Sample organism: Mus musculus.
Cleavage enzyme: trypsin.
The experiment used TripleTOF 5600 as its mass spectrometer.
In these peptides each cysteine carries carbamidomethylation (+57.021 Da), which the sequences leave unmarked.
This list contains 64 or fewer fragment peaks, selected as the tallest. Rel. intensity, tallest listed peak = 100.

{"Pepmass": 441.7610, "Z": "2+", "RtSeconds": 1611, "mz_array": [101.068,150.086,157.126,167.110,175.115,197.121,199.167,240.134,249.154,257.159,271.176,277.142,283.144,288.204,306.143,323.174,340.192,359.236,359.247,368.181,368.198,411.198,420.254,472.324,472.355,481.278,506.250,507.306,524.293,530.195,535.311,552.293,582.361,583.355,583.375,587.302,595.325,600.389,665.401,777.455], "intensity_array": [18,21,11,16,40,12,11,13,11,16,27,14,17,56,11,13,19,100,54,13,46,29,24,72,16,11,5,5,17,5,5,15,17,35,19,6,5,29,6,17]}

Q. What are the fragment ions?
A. 359.24 [y3], 288.20 [y2], 368.20 [b3], 271.18 [y2-17], 340.19 [a3], 524.29 [b4], 240.13 [b2], 595.33 [b5]

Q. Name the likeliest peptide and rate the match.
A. (pyro)-QKQRALR - probable

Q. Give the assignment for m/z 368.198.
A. The signal at m/z 368.198 is annotated b3: the first 3 residues (QKQ), charge 1+.